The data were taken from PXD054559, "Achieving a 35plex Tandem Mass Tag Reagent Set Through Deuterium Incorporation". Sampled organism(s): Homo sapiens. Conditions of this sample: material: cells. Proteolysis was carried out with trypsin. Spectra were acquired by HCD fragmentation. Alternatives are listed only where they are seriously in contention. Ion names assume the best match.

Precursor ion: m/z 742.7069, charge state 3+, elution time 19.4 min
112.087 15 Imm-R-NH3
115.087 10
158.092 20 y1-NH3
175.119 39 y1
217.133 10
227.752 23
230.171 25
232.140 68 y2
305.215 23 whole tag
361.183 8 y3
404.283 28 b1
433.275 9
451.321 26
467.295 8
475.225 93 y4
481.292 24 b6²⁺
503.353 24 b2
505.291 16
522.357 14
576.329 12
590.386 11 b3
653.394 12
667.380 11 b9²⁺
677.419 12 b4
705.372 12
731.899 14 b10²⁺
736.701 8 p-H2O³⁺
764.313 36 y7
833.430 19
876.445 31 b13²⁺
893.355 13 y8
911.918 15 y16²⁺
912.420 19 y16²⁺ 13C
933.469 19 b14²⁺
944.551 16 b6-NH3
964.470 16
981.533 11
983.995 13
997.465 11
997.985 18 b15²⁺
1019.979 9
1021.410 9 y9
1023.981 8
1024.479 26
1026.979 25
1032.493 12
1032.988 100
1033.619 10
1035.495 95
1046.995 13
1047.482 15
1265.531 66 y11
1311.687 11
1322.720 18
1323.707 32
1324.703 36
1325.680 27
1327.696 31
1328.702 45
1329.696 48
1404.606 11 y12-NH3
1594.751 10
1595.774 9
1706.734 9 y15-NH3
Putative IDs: {"(tmtpro)-VVSSQRPFQESSDNEGR": "99%"}
Mods: a TMTpro tag on the N-terminus | Elemental formula: C86[13C]7H149N27[15N]2O34 | Calculated mass: 2225.0997 Da | Bonds covered: 12 of 16 | From protein: E3 ubiquitin-protein ligase MARCHF7 (MARCHF7, Q9H992) | Location: 260-276 | Observed mass: 2225.099 Da | Residues whose order the peaks leave open: Q5-R6, P7-F8, S11-D13
Another precursor seems to contribute: (tmtpro)-AEAEQMAK(tmtpro) (2+), giving 451.32 y1; 505.29 b2; 522.36 y2; 576.33 b3; 653.39 y3; 705.37 b4; 833.43 b5; 964.47 b6; 981.53 y6